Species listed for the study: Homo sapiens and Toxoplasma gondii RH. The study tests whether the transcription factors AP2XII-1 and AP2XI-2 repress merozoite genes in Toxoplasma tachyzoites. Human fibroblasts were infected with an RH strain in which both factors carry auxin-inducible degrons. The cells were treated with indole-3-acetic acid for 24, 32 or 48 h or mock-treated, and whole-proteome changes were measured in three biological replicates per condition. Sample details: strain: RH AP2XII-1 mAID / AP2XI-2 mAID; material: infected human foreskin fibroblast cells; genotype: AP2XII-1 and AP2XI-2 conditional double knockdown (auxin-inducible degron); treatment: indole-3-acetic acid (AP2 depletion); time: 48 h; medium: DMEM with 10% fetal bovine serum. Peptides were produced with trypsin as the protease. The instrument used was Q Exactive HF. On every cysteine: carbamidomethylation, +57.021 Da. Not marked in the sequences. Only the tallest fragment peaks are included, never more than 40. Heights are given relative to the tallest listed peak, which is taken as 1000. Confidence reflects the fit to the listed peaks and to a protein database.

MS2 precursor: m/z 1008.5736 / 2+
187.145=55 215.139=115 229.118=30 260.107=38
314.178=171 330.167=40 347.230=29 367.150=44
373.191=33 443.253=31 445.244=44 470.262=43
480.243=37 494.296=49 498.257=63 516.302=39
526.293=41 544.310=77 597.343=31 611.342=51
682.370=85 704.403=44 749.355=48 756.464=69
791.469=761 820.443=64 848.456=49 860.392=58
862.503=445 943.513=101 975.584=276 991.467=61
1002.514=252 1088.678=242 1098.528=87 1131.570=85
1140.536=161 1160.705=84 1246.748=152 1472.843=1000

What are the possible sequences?
TLVETPESALLAPSIFVTK
ID confidence: very high

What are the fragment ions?
347.230 = y3, 494.296 = y4, 791.469 = y7, 862.503 = y8, 975.584 = y9, 1088.678 = y10, 1246.748 = y12, 1472.843 = y14, 215.139 = b2, 443.253 = b4, 526.293 = b5-H2O, 187.145 = a2, 229.118 = internal-VE, 330.167 = internal-VET, 445.244 = internal-PSIF, 498.257 = internal-PESAL, 611.342 = internal-PESALL